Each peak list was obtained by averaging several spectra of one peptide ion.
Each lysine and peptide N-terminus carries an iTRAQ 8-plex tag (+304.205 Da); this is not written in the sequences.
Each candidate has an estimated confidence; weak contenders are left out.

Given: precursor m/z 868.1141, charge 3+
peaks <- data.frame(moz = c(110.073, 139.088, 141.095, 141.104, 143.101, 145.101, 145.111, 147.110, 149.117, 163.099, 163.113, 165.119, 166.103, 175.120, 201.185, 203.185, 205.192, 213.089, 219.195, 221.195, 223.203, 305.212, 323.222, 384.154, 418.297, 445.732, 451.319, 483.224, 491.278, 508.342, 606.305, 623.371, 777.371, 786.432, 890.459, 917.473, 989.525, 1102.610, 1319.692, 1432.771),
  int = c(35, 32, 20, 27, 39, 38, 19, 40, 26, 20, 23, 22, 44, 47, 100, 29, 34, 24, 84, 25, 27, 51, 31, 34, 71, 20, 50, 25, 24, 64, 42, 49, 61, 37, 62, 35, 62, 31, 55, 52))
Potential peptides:
1. GEN[Deamidated]GNLVITPDGNVMYN[Deamidated]GK [98%]
Modifications: deamidation on N3 and deamidation on N17 | Formula: C98[13C]14H180N28[15N]2O38S | Matched intensity: 39% | Backbone bonds with an ion: 11 of 18 | Protein: Uncharacterized protein YggN (yggN, P0ADS9) | Species: Escherichia coli | Order not fixed by the main ion series: G1-E2, G4-N5, T9-V14
Fragment annotation: 305.212 (whole tag); 384.154 (internal-PDGN); 451.319 (y1); 483.224 (internal-PDGNV); 491.278 (b2); 508.342 (y2); 606.305 (b3); 623.371 (y3); 777.371 (b5); 786.432 (y4); 890.459 (b6); 917.473 (y5); 989.525 (b7); 1102.610 (b8)

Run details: This one is from Escherichia coli. Frag. method: HCD.